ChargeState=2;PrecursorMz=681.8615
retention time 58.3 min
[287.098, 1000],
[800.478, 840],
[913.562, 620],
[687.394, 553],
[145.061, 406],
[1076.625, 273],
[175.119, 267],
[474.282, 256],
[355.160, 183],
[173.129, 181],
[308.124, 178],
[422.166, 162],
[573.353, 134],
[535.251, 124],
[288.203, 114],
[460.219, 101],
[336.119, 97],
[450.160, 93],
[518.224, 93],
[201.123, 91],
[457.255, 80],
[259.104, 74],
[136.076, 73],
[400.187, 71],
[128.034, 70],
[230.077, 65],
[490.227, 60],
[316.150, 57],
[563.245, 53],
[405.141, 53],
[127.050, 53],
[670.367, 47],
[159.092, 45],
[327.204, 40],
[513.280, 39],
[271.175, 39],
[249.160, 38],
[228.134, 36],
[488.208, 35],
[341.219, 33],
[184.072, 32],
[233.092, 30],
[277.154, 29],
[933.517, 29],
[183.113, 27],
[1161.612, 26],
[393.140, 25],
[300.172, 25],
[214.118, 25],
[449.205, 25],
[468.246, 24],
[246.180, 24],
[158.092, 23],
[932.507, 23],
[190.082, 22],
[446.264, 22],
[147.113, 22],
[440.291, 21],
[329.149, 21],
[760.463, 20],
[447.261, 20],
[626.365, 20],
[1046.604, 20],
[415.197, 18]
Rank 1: [Carbamidomethyl]-GGDYLINVWLR
Confidence in the match: toss-up
Runners-up: GGD[Carbamidomethyl]YLINVWLR (long shot)
Localization is not certain.
Measured neutral mass: 1361.708 Da
Peak assignments (best match): 175.119 y1, 288.203 y2, 474.282 y3, 573.353 y4, 687.394 y5, 800.478 y6, 913.562 y7, 1076.625 y8, 287.098 b3, 450.160 b4, 563.245 b5, 158.092 y1-NH3, 271.175 y2-NH3, 457.255 y3-NH3, 670.367 y5-NH3, 259.104 a3, 422.166 a4, 535.251 a5, 214.118 internal NV, 228.134 internal IN, 249.160 internal YL-CO, 277.154 internal YL, 300.172 internal WL, 327.204 internal INV, 336.119 internal GDY, 341.219 internal LIN, 449.205 internal GDYL, 513.280 internal INVW, 136.076 imm. Y, 159.092 imm. W

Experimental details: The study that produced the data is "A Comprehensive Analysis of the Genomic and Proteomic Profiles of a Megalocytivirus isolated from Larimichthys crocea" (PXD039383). Origin (species): Megalocytivirus sp. Recorded for this sample: strain: FD201807; material: purified virions; genome: OQ475017. Protein cleavage by trypsin. MS2 spectra: HCD, acquired on Q Exactive HF.